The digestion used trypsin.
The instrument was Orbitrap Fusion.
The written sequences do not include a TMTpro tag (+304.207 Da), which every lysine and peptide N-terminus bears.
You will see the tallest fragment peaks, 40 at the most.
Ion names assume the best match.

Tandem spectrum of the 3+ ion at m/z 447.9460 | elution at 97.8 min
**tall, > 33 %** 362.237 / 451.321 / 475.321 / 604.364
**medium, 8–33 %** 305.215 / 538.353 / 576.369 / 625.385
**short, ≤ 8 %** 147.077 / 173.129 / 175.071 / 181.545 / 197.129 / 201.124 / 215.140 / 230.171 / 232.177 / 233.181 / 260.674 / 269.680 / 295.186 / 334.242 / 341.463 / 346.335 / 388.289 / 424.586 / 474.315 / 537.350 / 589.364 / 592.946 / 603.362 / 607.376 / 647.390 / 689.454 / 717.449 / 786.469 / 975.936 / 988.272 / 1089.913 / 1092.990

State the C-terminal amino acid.
Lysine (K).

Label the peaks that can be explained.
451.321: y1 +K; 538.353: y2 +S; 269.680: y2^2; 625.385: y3 +S; 362.237: b1 +G; 475.321: b2 +L; 604.364: b3 +E; 717.449: b4 +I; 260.674: y2-H2O^2; 607.376: y3-H2O; 786.469: b5-H2O; 334.242: a1; 576.369: a3; 689.454: a4; 147.077: internal SS-CO; 173.129: internal IS-CO; 175.071: internal SS; 201.124: internal IS; 305.215: cleaved tag

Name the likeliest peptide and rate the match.
GLEISSK (confidence 0.98)

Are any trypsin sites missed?
None.

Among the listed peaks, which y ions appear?
y1, y2 and y3.